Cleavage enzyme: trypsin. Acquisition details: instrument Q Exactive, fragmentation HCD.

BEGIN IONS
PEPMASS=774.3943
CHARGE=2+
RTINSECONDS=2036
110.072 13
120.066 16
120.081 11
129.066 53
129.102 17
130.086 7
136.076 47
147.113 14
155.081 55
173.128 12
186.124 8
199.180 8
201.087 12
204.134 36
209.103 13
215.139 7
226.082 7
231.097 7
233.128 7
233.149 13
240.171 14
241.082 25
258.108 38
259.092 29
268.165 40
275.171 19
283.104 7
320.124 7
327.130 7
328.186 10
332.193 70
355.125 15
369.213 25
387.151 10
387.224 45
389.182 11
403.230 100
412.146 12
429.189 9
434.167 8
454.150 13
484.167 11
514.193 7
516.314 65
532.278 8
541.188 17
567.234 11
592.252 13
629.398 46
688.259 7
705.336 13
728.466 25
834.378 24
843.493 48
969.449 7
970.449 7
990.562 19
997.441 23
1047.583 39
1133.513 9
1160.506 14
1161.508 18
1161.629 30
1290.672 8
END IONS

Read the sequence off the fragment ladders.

Neutral mass 1546.774 Da (precursor m/z 774.3943, 2+).

y series read C-terminus first; origin at water plus a proton (19.018):
y1 147.113: +128.095 = K
y2 204.134: +57.021 = G
y3 275.171: +71.037 = A
y4 332.193: +57.022 = G
y5 403.230: +71.037 = A
y6 516.314: +113.084 = L/I
y7 629.398: +113.084 = L/I
y8 728.466: +99.068 = V
y9 843.493: +115.027 = D
y10 990.562: +147.069 = F
y11 1047.583: +57.021 = G
y12 1161.629: +114.046 = N
y13 1290.672: +129.043 = E
From the last y ion up to MH+: 257.11 = perhaps A + W, or E + Q (order unknown)

Reading the b ions from the N-terminus, with a proton (1.007) as the start:
b 129.066: +128.059 = perhaps Q, or A + G (order unknown)
b 258.108: +129.042 = E
b 387.151: +129.043 = E

The steps fix <128.059>EENGFDVLLAGAGK, where a mass stands for residues that they leave open. L = Leu or Ile.

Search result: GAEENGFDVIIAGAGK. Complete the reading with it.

The gap of 128.059 is GA, calculated 128.059.
The whole peptide comes to 1546.763 Da, against 1546.774 measured.

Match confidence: 0.90
Peak annotations:
120.081 → imm. F
129.066 → b2
129.102 → y1-H2O
130.086 → y1-NH3
147.113 → y1
186.124 → y2-H2O
201.087 → int AE
204.134 → y2
231.097 → int EE-CO
241.082 → int EE-H2O
258.108 → b3
259.092 → int EE
275.171 → y3
320.124 → int GFD
328.186 → int DVI
332.193 → y4
387.151 → b4
403.230 → y5
434.167 → int NGFD
484.167 → b5-NH3
516.314 → y6
541.188 → b6-NH3
629.398 → y7
688.259 → b7-NH3
728.466 → y8
843.493 → y9
990.562 → y10
1047.583 → y11
1161.629 → y12
1290.672 → y13